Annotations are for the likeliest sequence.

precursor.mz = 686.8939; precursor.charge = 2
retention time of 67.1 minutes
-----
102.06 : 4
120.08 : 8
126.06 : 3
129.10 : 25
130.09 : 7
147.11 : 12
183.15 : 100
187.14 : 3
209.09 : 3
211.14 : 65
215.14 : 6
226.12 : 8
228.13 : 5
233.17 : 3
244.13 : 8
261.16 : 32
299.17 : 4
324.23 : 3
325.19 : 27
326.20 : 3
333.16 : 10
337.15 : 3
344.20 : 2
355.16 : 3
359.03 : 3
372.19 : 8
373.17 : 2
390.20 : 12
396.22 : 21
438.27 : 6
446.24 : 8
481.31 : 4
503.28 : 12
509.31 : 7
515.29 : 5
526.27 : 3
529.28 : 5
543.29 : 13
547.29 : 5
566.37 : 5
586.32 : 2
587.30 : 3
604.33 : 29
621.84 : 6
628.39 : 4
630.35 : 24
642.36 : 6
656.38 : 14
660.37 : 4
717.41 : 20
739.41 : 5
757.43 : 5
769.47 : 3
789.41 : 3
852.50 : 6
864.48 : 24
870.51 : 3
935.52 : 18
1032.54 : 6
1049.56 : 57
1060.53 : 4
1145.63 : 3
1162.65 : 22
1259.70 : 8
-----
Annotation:
ion	m/z
imm. E	102.06
imm. F	120.08
y1-H2O+	129.10
y1-NH3+	130.09
y1+	147.11
a2+	183.15
int. IT-CO	187.14
b2+	211.14
int. IT	215.14
int. IN	228.13
y2-NH3+	244.13
y2+	261.16
int. INA	299.17
b3+	324.23
int. PIN	325.19
int. NAF	333.16
y3-H2O+	372.19
y3-NH3+	373.17
y3+	390.20
int. PINA	396.22
b4+	438.27
int. INAF	446.24
a5+	481.31
y4+	503.28
b5+	509.31
int. PINAF	543.29
y5-H2O+	586.32
y5-NH3+	587.30
y5+	604.33
y11-NH3++	621.84
a6+	628.39
y11++	630.35
b6+	656.38
y6+	717.41
b8-H2O+	852.50
y7+	864.48
b8+	870.51
y8+	935.52
y9-NH3+	1032.54
y9+	1049.56
y10+	1162.65
y11+	1259.70
Best hit: IPINAFITLENK [99%]
Calculated mass: 1371.7762 Da
Source protein: Merozoite surface protein MSA180 (PF3D7_1014100, Q8IJQ4)
Location: 1418-1429
Precursor neutral mass: 1371.773 Da
Stretches of unproven order: none

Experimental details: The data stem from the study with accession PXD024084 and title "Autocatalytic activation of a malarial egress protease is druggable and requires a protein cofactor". The sample was taken from Plasmodium falciparum 3D7. Recorded for this sample: material: schizonts (in human erythrocytes); extract: anti-HA immunoprecipitate, SDS-PAGE gel band; fraction: gel band I. Proteolysis was carried out with trypsin. For these measurements the instrument was Orbitrap Fusion Lumos and fragmentation was done by HCD.